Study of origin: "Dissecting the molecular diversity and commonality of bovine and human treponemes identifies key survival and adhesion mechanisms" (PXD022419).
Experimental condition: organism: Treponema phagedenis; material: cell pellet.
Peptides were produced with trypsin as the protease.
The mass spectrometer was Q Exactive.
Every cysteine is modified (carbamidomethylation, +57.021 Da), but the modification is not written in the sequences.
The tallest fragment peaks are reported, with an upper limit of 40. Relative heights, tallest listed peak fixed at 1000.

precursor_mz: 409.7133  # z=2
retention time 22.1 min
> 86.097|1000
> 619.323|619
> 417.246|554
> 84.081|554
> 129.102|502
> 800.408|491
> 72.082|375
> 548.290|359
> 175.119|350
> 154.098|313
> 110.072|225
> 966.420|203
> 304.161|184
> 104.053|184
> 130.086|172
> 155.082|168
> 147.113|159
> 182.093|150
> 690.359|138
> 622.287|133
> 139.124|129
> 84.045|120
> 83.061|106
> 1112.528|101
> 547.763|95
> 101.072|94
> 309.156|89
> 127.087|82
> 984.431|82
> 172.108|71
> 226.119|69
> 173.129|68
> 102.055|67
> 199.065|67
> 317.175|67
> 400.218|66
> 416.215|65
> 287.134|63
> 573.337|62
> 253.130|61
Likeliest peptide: QAAMIER, probability 0.99
Molecular formula: C33H59N11O11S
Monoisotopic mass: 817.4116 Da
Mass error: +0.5 ppm
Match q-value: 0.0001
Protein match: BMP family ABC transporter substrate-binding protein (tpn, A0A0B7GZX0)
Location: 324-330
Observed mass: 817.412 Da
Order not shown by the fragments: none
Fragment annotation: imm L/I 86.097, y5 619.323, y3 417.246, y4 548.290, y1 175.119, y2 304.161, imm M 104.053, b2-H2O 182.093, y6 690.359, imm E-H2O 84.045, a1 101.072, a2 172.108, imm E 102.055, y3-NH3 400.218, y2-NH3 287.134, b3-H2O 253.130